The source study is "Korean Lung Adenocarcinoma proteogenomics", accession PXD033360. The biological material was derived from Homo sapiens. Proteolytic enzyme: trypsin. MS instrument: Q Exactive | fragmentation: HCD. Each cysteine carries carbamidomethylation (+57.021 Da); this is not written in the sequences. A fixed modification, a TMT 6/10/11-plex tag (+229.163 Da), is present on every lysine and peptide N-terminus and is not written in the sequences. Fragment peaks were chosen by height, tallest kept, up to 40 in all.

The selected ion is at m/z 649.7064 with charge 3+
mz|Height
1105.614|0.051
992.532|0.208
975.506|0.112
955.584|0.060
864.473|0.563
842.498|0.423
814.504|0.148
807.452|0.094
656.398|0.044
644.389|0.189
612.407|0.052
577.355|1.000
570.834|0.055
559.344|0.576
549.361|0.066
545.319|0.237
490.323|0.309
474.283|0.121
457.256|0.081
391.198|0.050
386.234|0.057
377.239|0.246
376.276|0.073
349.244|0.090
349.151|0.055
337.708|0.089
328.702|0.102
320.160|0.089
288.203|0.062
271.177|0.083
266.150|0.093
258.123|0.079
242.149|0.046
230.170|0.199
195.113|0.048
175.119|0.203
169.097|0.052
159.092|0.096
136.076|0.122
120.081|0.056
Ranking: {"FLSPPALQGYVAWLR": "99%"}
Calculated mass: 1946.0981 Da
Share of listed intensity explained: 93%
Protein: Myb-binding protein 1A (MYBBP1A, Q9BQG0)
Residues: 397-411
Protein's organism: Homo sapiens
Measured neutral mass: 1946.097 Da
Annotated peaks: 120.081 imm F, 136.076 imm Y, 159.092 imm W, 169.097 int PA, 175.119 y1, 195.113 int PP, 230.170 tag ion, 242.149 int LQ, 258.123 int AW, 266.150 int PPA, 271.177 y2-NH3, 288.203 y2, 320.160 int GYV, 349.151 int QGY, 349.244 a1, 377.239 b1, 391.198 int GYVA, 457.256 y3-NH3, 474.283 y3, 490.323 b2, 545.319 y4, 549.361 a3, 559.344 b3-H2O, 577.355 b3, 644.389 y5, 656.398 b4-H2O, 807.452 y6, 814.504 a6, 842.498 b6, 864.473 y7, 955.584 b7, 975.506 y8-NH3, 992.532 y8, 1105.614 y9